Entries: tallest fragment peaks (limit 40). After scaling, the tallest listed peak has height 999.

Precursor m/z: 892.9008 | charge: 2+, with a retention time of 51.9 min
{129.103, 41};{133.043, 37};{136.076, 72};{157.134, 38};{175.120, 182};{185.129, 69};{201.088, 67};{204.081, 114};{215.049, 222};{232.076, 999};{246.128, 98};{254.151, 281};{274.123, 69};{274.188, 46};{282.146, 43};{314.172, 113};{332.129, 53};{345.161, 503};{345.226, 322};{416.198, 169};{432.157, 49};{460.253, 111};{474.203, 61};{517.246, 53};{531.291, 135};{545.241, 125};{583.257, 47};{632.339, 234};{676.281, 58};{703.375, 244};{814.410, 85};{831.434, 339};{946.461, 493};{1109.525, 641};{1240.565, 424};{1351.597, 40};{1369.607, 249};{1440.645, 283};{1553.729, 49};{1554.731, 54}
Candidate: AC(+57.02)IAEMYDQATADAVR - 99%
Calculated mass: 1783.7869 Da
Error: +0.1 ppm
Bond coverage: 14 of 15
Observed mass: 1783.787 Da
Matched peaks: b2 = 232.076; y10 = 1109.525; b3 = 345.161; y9 = 946.461; y11 = 1240.565; y8 = 831.434; y3 = 345.226; y13 = 1440.645; y12 = 1369.607; y7 = 703.375; y6 = 632.339; y1 = 175.120; b4 = 416.198; y5 = 531.291; b5 = 545.241; a2 = 204.081; IAE internal = 314.172; y4 = 460.253; C(+57.02)I-CO internal = 246.128; y8-NH3 = 814.410; immonium Y = 136.076; IA internal = 185.129; C(+57.02)I internal = 274.123; AE internal = 201.088; C(+57.02)IAE internal = 474.203; b6 = 676.281; y14 isotope = 1554.731; a5 = 517.246; AEM internal = 332.129; y14 = 1553.729; y2 = 274.188; y12-H2O = 1351.597; IA-CO internal = 157.134; immonium C(cam) = 133.043

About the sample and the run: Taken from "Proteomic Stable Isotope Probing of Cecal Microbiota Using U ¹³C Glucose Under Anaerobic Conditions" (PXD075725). The proteins underwent trypsin digestion. Note that the data were acquired on Orbitrap Fusion Lumos with HCD fragmentation.